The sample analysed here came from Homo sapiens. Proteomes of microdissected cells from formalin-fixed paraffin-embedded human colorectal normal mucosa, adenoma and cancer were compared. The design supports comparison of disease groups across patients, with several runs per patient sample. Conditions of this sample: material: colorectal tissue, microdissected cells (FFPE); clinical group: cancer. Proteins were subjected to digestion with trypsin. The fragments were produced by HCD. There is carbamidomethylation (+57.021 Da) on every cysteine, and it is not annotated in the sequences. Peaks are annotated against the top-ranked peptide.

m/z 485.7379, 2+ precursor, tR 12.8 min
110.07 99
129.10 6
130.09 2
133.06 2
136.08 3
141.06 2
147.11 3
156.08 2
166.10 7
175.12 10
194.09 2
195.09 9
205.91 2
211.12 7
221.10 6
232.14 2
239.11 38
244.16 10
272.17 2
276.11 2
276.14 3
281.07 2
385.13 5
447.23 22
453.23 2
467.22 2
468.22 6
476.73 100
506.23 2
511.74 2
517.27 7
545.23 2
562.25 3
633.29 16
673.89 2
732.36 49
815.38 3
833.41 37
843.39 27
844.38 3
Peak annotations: [(175.12, "y1 +R"), (232.14, "y2 +G"), (447.23, "y4 +QS"), (562.25, "y5 +D"), (633.29, "y6 +A"), (732.36, "y7 +V"), (833.41, "y8 +T"), (239.11, "b2 +HT"), (545.23, "y5-NH3"), (221.10, "b2-H2O"), (506.23, "b5-H2O"), (211.12, "a2"), (476.73, "precursor-H2O++"), (110.07, "Imm-H")]
Candidate peptides:
1. HTVADQSGR - 0.99
PTMs: none | Formula: C38H63N15O15 | Calculated mass: 969.4628 Da | Precursor error: -1.6 ppm | Protein: Uncharacterized protein KIAA1671 (KIAA1671, Q9BY89) | Protein's organism: Homo sapiens | Order not shown by the fragments: Q6-S7